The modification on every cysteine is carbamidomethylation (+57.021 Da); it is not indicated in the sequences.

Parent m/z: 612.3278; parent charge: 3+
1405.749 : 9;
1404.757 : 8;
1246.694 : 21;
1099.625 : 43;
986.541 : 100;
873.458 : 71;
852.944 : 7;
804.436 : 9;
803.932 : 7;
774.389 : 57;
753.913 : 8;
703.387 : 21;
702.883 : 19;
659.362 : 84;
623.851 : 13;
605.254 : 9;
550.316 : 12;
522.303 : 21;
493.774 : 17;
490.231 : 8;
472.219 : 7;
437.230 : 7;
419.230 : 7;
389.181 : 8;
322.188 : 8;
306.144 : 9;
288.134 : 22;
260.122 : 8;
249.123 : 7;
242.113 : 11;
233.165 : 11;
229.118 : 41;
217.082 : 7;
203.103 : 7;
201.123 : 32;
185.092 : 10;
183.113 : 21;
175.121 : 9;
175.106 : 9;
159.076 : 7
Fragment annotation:
  175.121 y1
  322.188 y2
  522.303 y4
  659.362 y5
  774.389 y6
  873.458 y7
  437.230 y7^2+
  986.541 y8
  493.774 y8^2+
  1099.625 y9
  550.316 y9^2+
  1246.694 y10
  623.851 y10^2+
  1404.757 y12
  702.883 y12^2+
  803.932 y14^2+
  229.118 b2
  201.123 a2
  159.076 int. TG
  175.106 int. TT-28
  185.092 int. TT-18
  203.103 int. TT
  217.082 int. DT
  242.113 int. TTG-18
  249.123 int. TF
  260.122 int. TTG
  288.134 int. GTF-18
  306.144 int. GTF
  419.230 int. GTFI
  703.387 y12^2+ M+1
  804.436 y14^2+ M+1
  1405.749 y12 M+1
Sequence: LDTTGTFILVDHSIFR (99%)
Modified residues: none
Calculated mass: 1833.9625 Da
Precursor error: -0.5 ppm
Intensity explained: 90%
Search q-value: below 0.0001
From protein: Copper-containing nitrite reductase (B9G79_06270, A0A1Z3N6X4)
Location: 293-308
Measured neutral mass: 1833.962 Da
Order not fixed by the main ion series: L1-D2, G5-T6, S13-I14

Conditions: Conditions of this sample: organism: Bdellovibrio bacteriovorus; material: cells; extract: whole cell extract; method: Q Exactive, HCD, 120 min gradient. The peptides come from proteins digested with trypsin. Fragmentation was done with HCD.